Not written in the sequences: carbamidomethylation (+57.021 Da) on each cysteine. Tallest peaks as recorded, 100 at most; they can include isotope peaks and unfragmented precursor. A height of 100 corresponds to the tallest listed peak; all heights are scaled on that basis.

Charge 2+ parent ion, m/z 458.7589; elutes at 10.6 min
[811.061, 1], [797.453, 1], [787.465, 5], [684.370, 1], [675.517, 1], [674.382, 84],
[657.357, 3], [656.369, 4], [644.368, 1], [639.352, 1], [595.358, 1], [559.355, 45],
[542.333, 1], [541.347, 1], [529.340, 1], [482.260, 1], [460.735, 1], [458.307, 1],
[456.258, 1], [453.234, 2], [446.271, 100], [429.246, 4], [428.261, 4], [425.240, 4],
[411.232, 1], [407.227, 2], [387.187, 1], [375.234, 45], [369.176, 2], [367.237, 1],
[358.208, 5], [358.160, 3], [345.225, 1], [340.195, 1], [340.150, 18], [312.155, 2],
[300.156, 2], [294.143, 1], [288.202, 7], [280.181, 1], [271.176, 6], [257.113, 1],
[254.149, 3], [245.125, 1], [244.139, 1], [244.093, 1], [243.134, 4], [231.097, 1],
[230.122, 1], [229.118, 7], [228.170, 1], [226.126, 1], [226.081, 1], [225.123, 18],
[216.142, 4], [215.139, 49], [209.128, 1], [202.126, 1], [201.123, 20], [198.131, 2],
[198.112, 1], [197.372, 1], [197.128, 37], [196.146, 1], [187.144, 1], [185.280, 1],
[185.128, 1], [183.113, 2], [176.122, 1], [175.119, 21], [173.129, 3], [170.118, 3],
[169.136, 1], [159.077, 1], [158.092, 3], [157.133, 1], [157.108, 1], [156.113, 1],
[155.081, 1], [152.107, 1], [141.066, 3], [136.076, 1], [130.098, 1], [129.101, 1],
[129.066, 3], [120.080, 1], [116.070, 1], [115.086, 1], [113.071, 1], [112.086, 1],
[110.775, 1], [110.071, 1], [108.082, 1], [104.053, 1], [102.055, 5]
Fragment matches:
102.055 a1
112.086 imm. R-NH3
141.066 AS-H2O internal
157.108 y1-H2O
157.133 LA-CO internal
158.092 y1-NH3
159.077 AS internal
173.129 SL-CO internal
175.119 y1
176.122 y1+i
183.113 SL-H2O internal
185.128 LA internal
201.123 SL internal
202.126 SL internal+i
215.139 a2
216.142 a2+i
225.123 b2-H2O
226.126 b2-H2O+i
229.118 LD internal
230.122 LD internal+i
243.134 b2
244.139 b2+i
271.176 y2-NH3
280.181 y5²⁺
288.202 y2
300.156 DLA internal
340.150 b3-H2O
358.160 b3
358.208 y3-NH3
375.234 y3
387.187 DLAS internal
428.261 y4-H2O
429.246 y4-NH3
446.271 y4
453.234 b4-H2O
541.347 y5-H2O
542.333 y5-NH3
559.355 y5
656.369 y6-H2O
657.357 y6-NH3
674.382 y6
787.465 y7
Putative peptide: ELDLASLR
Match confidence: 99%
Formula: C39H69N11O14
Error: +0.8 ppm
Intensity explained: 85%
Bond coverage: 7 of 7
Neutral mass: 915.503 Da

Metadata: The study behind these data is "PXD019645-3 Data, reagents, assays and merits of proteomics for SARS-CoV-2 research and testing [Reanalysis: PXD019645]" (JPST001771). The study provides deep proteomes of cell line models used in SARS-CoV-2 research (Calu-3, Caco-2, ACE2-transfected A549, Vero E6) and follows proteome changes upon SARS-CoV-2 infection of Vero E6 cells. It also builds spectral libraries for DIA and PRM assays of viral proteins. Conditions of this sample: material: cells. Digestion of the proteins employed trypsin. MS used: Orbitrap Fusion Lumos.